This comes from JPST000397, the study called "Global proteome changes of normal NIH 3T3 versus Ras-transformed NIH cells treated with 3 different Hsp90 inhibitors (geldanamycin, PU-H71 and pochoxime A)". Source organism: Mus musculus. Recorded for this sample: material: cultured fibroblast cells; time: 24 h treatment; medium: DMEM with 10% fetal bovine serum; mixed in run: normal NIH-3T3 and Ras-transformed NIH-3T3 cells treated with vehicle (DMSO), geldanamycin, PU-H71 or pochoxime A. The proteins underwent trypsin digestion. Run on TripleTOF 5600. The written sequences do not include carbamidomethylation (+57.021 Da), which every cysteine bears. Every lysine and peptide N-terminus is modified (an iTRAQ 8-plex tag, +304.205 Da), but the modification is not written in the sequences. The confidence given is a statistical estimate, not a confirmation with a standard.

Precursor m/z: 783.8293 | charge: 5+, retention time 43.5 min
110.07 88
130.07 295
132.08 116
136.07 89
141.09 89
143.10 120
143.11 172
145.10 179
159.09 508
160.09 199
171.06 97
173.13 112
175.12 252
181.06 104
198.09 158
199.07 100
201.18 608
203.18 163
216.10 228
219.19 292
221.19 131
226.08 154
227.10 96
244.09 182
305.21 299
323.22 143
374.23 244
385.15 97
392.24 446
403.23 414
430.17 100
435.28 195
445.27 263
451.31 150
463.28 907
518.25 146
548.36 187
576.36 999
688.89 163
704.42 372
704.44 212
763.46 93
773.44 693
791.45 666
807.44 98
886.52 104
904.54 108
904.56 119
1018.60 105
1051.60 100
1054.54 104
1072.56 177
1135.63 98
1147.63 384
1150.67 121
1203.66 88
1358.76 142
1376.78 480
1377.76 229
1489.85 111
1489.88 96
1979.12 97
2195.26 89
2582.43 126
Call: SALQSINEWASQTTDGKLPEVTKDVER (near certain, 99%)
PTMs: only the fixed ones | Molecular formula: C149[13C]21H280N45[15N]3O56 | Explained intensity: 63% | Backbone bonds with an ion: 16 of 26 | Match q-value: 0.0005 | Source protein: Serpin H1 (Serpinh1, P19324) | Location: 167-193 | Protein's organism: Mus musculus | Observed mass: 3914.110 Da | Order taken from the database: N7-E8, A10-T13, T14-K17, P19-E20, T22-K23, V25-E26
Peak assignments:
175.12 → y1+
403.23 → y3+
518.25 → y4+
1051.60 → y6+
1150.67 → y7+
1376.78 → y9+
688.89 → y9++
1489.85 → y10+
2195.26 → y14+
2582.43 → y18+
392.24 → b1+
463.28 → b2+
576.36 → b3+
704.42 → b4+
791.45 → b5+
904.54 → b6+
1147.63 → b8+
1358.76 → y9-H2O+
1203.66 → y16-H2O++
445.27 → b2-H2O+
773.44 → b5-H2O+
886.52 → b6-H2O+
435.28 → a2+
548.36 → a3+
763.46 → a5+
198.09 → int(QS-H2O)
216.10 → int(QS)
227.10 → int(PE)
430.17 → int(NEW)
159.09 → immonium W
305.21 → intact tag